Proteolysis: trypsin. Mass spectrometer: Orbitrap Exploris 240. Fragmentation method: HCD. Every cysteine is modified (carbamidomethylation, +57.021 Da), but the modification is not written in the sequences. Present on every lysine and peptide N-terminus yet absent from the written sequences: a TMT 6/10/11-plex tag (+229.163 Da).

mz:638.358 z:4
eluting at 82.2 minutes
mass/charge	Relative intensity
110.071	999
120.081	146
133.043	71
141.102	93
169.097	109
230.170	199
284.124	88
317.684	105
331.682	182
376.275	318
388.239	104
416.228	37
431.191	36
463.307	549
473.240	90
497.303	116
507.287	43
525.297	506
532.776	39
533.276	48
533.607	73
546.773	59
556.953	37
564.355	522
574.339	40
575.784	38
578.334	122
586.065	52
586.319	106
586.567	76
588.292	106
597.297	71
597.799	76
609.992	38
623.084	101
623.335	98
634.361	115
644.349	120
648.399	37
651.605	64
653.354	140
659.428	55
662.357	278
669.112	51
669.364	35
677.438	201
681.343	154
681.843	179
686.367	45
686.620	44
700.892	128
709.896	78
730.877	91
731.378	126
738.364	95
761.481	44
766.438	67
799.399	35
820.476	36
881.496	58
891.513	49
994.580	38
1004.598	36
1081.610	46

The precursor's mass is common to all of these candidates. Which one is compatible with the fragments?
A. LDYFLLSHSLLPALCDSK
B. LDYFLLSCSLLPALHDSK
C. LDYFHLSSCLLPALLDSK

Option A.

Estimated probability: 99%
Peak labels: {"immonium H": 110.071, "immonium F": 120.081, "immonium C(cam)": 133.043, "tag ion": 230.170, "y1": 376.275, "y2": 463.307, "y3": 578.334, "b9-H2O²⁺": 644.349, "b9²⁺": 653.354, "b10-H2O²⁺": 700.892, "b10²⁺": 709.896, "y4": 738.364, "b11²⁺": 766.438, "b5": 881.496, "b6": 994.580, "b7": 1081.610}